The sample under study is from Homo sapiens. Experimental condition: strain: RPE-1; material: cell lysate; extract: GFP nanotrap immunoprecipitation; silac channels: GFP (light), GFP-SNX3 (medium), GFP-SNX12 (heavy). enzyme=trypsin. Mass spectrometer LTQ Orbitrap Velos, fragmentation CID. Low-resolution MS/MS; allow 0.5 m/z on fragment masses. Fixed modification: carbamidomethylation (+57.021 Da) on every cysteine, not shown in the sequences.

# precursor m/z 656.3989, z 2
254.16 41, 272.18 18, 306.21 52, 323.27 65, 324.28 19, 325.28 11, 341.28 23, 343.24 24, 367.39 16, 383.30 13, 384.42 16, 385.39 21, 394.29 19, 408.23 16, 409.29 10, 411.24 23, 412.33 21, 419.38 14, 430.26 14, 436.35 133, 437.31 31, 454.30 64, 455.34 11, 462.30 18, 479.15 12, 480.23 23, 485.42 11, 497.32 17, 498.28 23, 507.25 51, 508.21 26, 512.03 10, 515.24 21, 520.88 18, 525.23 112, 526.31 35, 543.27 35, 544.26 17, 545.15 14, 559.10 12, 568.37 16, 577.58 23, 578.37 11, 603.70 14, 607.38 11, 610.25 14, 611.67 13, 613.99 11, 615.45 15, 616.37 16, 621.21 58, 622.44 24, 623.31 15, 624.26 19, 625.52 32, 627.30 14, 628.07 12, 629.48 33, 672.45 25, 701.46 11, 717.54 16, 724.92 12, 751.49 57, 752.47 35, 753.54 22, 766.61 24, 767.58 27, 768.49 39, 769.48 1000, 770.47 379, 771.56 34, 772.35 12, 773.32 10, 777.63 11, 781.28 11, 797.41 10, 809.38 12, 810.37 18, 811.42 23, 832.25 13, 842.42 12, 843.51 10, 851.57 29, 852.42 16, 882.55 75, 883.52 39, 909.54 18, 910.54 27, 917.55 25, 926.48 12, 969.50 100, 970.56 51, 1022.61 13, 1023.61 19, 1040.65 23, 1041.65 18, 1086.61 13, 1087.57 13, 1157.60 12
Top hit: ASLASLPPLHVAK(+8)
Reliability: 99%
Modifications: a heavy SILAC label on K13
Formula: C54[13C]6H102N14[15N]2O16
Theoretical neutral mass: 1310.7802 Da
Mass error: +2.3 ppm
Intensity explained: 53%
Bonds covered: 6 of 12
Source protein: Dynactin subunit 1 (DCTN1, Q14203)
Location: 1121-1133
Precursor neutral mass: 1310.783 Da
Order taken from the database: A1-S2, P8-K13
Peak annotations: 672.45 (y6), 769.48 (y7), 385.39 (y7²⁺), 882.55 (y8), 1040.65 (y10), 577.58 (y11²⁺), 343.24 (b4), 543.27 (b6), 751.49 (y7-H2O), 254.16 (b3-H2O), 525.23 (b6-H2O), 969.50 (y9 or b10-H2O), 526.31 (b6-H2O M+1), 770.47 (y7 M+1), 883.52 (y8 M+1), 1041.65 (y10 M+1)